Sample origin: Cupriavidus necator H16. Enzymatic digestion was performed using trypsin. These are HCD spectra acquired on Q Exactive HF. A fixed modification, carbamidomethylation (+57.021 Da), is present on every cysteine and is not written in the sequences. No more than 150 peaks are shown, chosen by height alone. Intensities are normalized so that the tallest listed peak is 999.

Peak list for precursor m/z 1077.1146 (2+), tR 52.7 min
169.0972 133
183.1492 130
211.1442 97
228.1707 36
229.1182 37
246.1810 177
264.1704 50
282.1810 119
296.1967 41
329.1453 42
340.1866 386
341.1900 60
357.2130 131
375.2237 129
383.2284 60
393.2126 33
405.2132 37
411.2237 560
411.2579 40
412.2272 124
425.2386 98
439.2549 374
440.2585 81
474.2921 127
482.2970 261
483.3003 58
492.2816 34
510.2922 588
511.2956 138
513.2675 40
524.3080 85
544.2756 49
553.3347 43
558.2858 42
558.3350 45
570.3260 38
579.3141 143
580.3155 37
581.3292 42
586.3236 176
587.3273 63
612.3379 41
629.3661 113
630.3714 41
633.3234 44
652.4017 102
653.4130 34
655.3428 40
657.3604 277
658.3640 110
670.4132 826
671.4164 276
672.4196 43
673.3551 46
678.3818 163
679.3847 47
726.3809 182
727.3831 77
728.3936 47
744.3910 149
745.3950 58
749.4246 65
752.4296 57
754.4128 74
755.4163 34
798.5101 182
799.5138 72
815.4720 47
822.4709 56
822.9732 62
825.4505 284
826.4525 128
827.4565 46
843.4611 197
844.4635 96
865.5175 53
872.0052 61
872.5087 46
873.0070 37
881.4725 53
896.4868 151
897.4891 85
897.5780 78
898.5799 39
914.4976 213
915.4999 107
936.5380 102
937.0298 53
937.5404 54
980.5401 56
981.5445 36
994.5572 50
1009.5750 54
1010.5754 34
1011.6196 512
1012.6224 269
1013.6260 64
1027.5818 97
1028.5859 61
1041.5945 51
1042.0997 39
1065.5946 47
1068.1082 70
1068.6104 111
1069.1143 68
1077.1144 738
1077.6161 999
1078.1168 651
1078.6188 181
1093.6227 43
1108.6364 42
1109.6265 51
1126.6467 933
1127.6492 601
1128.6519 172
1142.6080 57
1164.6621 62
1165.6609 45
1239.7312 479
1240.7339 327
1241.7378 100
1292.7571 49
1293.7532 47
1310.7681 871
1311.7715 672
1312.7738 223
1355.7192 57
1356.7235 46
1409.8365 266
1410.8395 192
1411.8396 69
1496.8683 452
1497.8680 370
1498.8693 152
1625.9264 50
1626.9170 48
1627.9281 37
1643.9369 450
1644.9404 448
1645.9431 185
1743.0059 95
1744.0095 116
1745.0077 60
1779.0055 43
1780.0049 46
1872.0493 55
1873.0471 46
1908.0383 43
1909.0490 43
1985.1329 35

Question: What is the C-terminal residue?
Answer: K, lysine.

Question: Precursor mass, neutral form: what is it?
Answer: 2152.215 Da, the result of (m/z minus 1.00728) times 2.

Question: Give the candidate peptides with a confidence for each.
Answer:
1. APIEVFSVAIN(deam)NVKPVVEVK 0.99

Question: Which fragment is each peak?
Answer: 169.0972 -> b2, 183.1492 -> internal PI-CO, 211.1442 -> internal PI, 228.1707 -> y2-H2O, 229.1182 -> internal EV, 246.1810 -> y2, 264.1704 -> b3-H2O, 282.1810 -> b3, 296.1967 -> internal PVV, 329.1453 -> internal N(deam)NV, 340.1866 -> internal PIE, 341.1900 -> internal PIE isotope, 357.2130 -> y3-H2O, 375.2237 -> y3, 383.2284 -> a4, 393.2126 -> b4-H2O, 405.2132 -> internal FSVA, 411.2237 -> b4, 412.2272 -> b4 isotope, 425.2386 -> internal PVVE, 439.2549 -> internal PIEV, 440.2585 -> internal PIEV isotope, 474.2921 -> y4, 482.2970 -> a5, 483.3003 -> a5 isotope, 492.2816 -> b5-H2O, 510.2922 -> b5, 511.2956 -> b5 isotope, 524.3080 -> internal PVVEV, 586.3236 -> internal PIEVF, 587.3273 -> internal PIEVF isotope, 629.3661 -> a6, 630.3714 -> a6 isotope, 652.4017 -> y6-H2O, 657.3604 -> b6, 658.3640 -> b6 isotope, 670.4132 -> y6, 671.4164 -> y6 isotope, 672.4196 -> y6 2nd isotope, 673.3551 -> internal PIEVFS, 726.3809 -> b7-H2O, 727.3831 -> b7-H2O isotope, 744.3910 -> b7, 745.3950 -> b7 isotope, 798.5101 -> y7, 799.5138 -> y7 isotope, 822.4709 -> y15^2, 822.9732 -> y15^2 isotope, 825.4505 -> b8-H2O, 826.4525 -> b8-H2O isotope, 827.4565 -> b8-H2O 2nd isotope, 843.4611 -> b8, 844.4635 -> b8 isotope, 872.0052 -> y16^2, 872.5087 -> y16^2 isotope, 873.0070 -> y16^2 2nd isotope, 896.4868 -> b9-H2O, 897.4891 -> b9-H2O isotope, 897.5780 -> y8, 898.5799 -> y8 isotope, 914.4976 -> b9, 915.4999 -> b9 isotope, 1009.5750 -> b10-H2O, 1010.5754 -> b10-H2O isotope, 1011.6196 -> y9, 1012.6224 -> y9 isotope, 1013.6260 -> y9 2nd isotope, 1027.5818 -> b10, 1028.5859 -> b10 isotope, 1041.5945 -> y19^2, 1042.0997 -> y19^2 isotope, 1068.1082 -> precursor-H2O^2, 1068.6104 -> precursor-NH3^2, 1069.1143 -> precursor-NH3^2 isotope, 1077.1144 -> precursor^2, 1077.6161 -> precursor^2 isotope, 1078.1168 -> precursor^2 2nd isotope, 1078.6188 -> precursor^2 3rd isotope, 1108.6364 -> y10-H2O, 1109.6265 -> y10-NH3, 1126.6467 -> y10, 1127.6492 -> y10 isotope, 1128.6519 -> y10 2nd isotope, 1142.6080 -> b11, 1239.7312 -> y11, 1240.7339 -> y11 isotope, 1241.7378 -> y11 2nd isotope, 1292.7571 -> y12-H2O, 1293.7532 -> y12-H2O isotope, 1310.7681 -> y12, 1311.7715 -> y12 isotope, 1312.7738 -> y12 2nd isotope, 1355.7192 -> b13, 1356.7235 -> b13 isotope, 1409.8365 -> y13, 1410.8395 -> y13 isotope, 1411.8396 -> y13 2nd isotope, 1496.8683 -> y14, 1497.8680 -> y14 isotope, 1498.8693 -> y14 2nd isotope, 1625.9264 -> y15-H2O, 1626.9170 -> y15-H2O isotope, 1627.9281 -> y15-H2O 2nd isotope, 1643.9369 -> y15, 1644.9404 -> y15 isotope, 1645.9431 -> y15 2nd isotope, 1743.0059 -> y16, 1744.0095 -> y16 isotope, 1745.0077 -> y16 2nd isotope, 1779.0055 -> b17, 1780.0049 -> b17 isotope, 1872.0493 -> y17, 1873.0471 -> y17 isotope, 1908.0383 -> b18, 1909.0490 -> b18 isotope, 1985.1329 -> y18

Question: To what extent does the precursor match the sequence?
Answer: Error +0.1 ppm vs. calculated m/z 1077.1145.

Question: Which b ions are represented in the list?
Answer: b2, b3, b4, b5, b6, b7, b8, b9, b10, b11, b13, b17 and b18.

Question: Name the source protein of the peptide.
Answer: Small ribosomal subunit protein uS7 (rpsG, Q0K610), residues 57 to 76.

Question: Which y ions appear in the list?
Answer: y2, y3, y4, y6, y7, y8, y9, y10, y11, y12, y13, y14, y15, y16, y17, y18 and y19.